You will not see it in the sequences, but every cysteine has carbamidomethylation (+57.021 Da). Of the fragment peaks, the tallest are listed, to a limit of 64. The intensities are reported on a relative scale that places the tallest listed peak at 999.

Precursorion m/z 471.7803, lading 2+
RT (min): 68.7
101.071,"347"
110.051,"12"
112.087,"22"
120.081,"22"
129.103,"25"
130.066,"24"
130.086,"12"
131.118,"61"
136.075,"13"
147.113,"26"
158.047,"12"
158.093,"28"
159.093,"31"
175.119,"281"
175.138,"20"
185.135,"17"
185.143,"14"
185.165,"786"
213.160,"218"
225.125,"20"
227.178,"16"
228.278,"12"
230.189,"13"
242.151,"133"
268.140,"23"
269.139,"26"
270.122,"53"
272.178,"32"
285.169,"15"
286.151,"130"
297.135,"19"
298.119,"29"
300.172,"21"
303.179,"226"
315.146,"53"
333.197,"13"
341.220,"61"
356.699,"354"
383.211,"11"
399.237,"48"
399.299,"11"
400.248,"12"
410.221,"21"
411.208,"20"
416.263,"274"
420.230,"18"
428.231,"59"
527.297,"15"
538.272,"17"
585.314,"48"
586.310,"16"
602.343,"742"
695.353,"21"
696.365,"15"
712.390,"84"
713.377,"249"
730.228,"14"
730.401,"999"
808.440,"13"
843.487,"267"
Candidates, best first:
- VLQWIQR (confidence 99%)
Formula: C44H71N13O10 | Monoisotopic mass: 941.5447 Da | Share of listed intensity explained: 82% | Taxon: Bombyx mori | Measured neutral mass: 941.546 Da | Order taken from the database: none
Assigned peaks: 175.119 is y1, 303.179 is y2, 416.263 is y3, 602.343 is y4, 730.401 is y5, 843.487 is y6, 213.160 is b2, 341.220 is b3, 527.297 is b4, 158.093 is y1-NH3, 285.169 is y2-H2O, 286.151 is y2-NH3, 399.237 is y3-NH3, 585.314 is y4-NH3, 713.377 is y5-NH3, 185.165 is a2, 242.151 is internal LQ, 272.178 is internal WI-CO, 300.172 is internal WI, 315.146 is internal QW, 428.231 is internal LQW, 101.071 is Q immonium, 112.087 is R-NH3 immonium, 159.093 is W immonium

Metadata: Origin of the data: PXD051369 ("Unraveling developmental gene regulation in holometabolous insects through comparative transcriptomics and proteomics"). The sample analysed here came from Bombyx mori. Protein digestion was performed with trypsin. MS instrument: Orbitrap Exploris 480 | fragmentation: HCD.